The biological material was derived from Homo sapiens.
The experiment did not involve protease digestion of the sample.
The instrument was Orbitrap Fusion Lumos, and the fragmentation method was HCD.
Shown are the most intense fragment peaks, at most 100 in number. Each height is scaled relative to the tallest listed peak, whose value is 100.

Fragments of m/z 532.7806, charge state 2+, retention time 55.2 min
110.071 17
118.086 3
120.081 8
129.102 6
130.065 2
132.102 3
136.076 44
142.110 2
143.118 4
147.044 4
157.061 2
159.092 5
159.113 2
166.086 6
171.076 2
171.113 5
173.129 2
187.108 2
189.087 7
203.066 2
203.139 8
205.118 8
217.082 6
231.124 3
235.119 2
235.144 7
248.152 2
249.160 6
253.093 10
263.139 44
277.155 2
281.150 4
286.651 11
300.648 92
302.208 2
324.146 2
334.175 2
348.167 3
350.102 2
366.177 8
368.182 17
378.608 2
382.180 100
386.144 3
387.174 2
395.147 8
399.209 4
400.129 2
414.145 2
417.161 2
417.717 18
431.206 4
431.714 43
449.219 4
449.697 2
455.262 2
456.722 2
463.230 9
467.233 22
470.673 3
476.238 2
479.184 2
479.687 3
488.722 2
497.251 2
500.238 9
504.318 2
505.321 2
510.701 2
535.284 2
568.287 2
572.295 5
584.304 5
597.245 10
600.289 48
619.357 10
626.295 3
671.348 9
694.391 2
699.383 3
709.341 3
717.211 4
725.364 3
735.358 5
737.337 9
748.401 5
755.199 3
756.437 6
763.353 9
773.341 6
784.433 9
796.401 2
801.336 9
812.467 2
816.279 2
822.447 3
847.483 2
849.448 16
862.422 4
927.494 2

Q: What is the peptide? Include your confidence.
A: HDLPHYVAL (prob. 0.99)

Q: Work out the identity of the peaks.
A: 382.180 [b6²⁺], 300.648 [b5²⁺], 600.289 [b5], 263.139 [internal YV], 136.076 [immonium Y], 431.714 [b7²⁺], 467.233 [b8²⁺], 110.071 [immonium H], 253.093 [b2], 463.230 [b4], 763.353 [b6], 203.139 [y2], 366.177 [b3], 235.144 [internal YV-CO], 171.113 [internal VA], 572.295 [a5], 735.358 [a6], 862.422 [b7], 143.118 [internal VA-CO], 348.167 [b3-H2O], 699.383 [y6], 132.102 [y1], 235.119 [internal PH], 927.494 [y8], 568.287 [internal PHYVA], 302.208 [y3], 812.467 [y7], 497.251 [internal PHYV], 334.175 [internal YVA]

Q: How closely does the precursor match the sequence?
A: Referenced to the computed m/z of 532.7798, the error is +1.5 ppm.

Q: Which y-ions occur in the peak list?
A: y1, y2, y3, y6, y7 and y8.